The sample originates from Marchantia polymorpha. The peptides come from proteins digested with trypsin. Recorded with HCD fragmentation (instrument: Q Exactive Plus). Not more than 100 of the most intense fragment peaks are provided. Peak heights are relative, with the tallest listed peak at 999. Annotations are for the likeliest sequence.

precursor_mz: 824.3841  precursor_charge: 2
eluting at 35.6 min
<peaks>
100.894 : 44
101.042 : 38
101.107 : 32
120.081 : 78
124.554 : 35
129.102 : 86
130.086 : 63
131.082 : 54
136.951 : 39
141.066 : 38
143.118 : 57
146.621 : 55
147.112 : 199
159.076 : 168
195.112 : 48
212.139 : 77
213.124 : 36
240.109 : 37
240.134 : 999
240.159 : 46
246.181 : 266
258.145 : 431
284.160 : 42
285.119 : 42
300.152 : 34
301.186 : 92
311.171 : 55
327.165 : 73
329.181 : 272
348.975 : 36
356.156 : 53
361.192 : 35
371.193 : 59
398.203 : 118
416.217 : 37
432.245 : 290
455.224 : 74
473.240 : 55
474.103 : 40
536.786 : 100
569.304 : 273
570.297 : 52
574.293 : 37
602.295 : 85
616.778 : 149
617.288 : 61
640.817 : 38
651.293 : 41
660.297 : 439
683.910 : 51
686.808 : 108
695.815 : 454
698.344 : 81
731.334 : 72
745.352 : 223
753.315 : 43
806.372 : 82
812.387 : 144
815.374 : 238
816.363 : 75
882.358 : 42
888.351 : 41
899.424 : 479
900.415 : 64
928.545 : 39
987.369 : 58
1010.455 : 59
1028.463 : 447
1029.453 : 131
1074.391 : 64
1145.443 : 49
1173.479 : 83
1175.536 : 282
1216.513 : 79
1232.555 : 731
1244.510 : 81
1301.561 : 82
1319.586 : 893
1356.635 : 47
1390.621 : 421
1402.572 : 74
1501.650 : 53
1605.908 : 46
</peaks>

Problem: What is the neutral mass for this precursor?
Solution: 1646.754 Da = 2 × (m/z − 1.00728).

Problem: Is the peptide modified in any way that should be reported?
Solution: The answer is no.

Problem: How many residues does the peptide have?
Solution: 16 residues in total.

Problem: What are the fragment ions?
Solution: 147.112 y1 +K, 246.181 y2 +V, 432.245 y4 +GE, 569.304 y5 +H, 698.344 y6 +E, 812.387 y7 +N, 899.424 y8 +S, 1028.463 y9 +E, 1175.536 y10 +F, 1232.555 y11 +G, 616.778 y11++, 1319.586 y12 +S, 660.297 y12++, 1390.621 y13 +A, 695.815 y13++, 745.352 y14++ +V, 159.076 b2 +GT, 258.145 b3 +V, 329.181 b4 +A, 416.217 b5 +S, 473.240 b6 +G, 1216.513 b12, 1402.572 b14 +GE, 1501.650 b15 +V, 129.102 y1-H2O, 130.086 y1-NH3, 1010.455 y9-H2O, 1301.561 y12-H2O, 651.293 y12-H2O++, 686.808 y13-H2O++, 141.066 b2-H2O, 240.134 b3-H2O, 311.171 b4-H2O, 398.203 b5-H2O, 455.224 b6-H2O, 602.295 b7-H2O, 731.334 b8-H2O, 131.082 a2, 301.186 a4, 815.374 precursor-H2O++, 101.107 imm K, 120.081 imm F

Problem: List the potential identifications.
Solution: GTVASGFESNEHGEVK
Confidence: very high, 99%
Other contenders: none close

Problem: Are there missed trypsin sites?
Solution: It has none.

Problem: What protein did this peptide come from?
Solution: monodehydroascorbate reductase (NADH) (AXG93_773s1090, A0A176W9S5), residues 225 to 240 (other genes whose proteins hold it: 1).

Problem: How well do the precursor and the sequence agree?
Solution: m/z calculated: 824.3841. Resulting error: 0.0 ppm.